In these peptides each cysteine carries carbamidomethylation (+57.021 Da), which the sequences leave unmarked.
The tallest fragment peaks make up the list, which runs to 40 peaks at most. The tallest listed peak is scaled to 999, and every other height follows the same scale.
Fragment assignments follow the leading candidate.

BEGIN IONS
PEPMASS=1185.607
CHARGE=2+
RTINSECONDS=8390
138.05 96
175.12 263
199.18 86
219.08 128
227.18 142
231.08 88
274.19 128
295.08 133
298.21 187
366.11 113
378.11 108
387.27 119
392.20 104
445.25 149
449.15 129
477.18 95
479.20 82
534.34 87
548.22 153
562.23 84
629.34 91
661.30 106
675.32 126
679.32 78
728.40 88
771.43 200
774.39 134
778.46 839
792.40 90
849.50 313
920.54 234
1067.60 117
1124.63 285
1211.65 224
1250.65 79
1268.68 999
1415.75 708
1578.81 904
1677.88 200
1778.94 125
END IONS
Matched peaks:
| m/z | ion |
|---|---|
| 175.12 | y1 +R |
| 274.19 | y2 +V |
| 387.27 | y3 +I |
| 534.34 | y4 +F |
| 778.46 | y6 +PF |
| 849.50 | y7 +A |
| 920.54 | y8 +A |
| 1067.60 | y9 +F |
| 1124.63 | y10 +G |
| 1211.65 | y11 +S |
| 1268.68 | y12 +G |
| 1415.75 | y13 +F |
| 1578.81 | y14 +Y |
| 1677.88 | y15 +V |
| 1778.94 | y16 +T |
| 227.18 | b2 +LL |
| 298.21 | b3 +A |
| 445.25 | b4 +M[Oxidation] |
| 792.40 | b7 +M[Oxidation]TV |
| 629.34 | b6-CH4SO |
| 675.32 | b6-H2O |
| 728.40 | b7-CH4SO |
| 774.39 | b7-H2O |
| 199.18 | a2 |
| 219.08 | int. AM[Oxidation] |
| 295.08 | int. M[Oxidation]M[Oxidation] |
| 392.20 | int. PFF |
| 479.20 | int. LAM[Oxidation]M[Oxidation] |
Candidate: LLAM[Oxidation]M[Oxidation]TVYFGSGFAAPFFIVR (0.99)
PTMs: oxidation on M4 and oxidation on M5
Share of listed intensity explained: 84%
Protein: Cytochrome c oxidase subunit 7C, mitochondrial (Cox7c, P17665)
Measured neutral mass: 2369.199 Da
Order taken from the database: P16-F17

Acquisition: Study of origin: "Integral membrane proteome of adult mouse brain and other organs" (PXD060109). Origin (species): Mus musculus. Label-free quantitative proteomics of integral membrane fractions from brain and other organs of adult wild-type mice, used to compare the abundance of calcium transport systems (PMCA, NCX, SERCA) across tissues. There is one run per tissue. Conditions of this sample: genotype: wild type; material: skeletal muscle; extract: integral membrane fraction (carbonate-extracted); time: adult. Proteins were proteolysed with trypsin.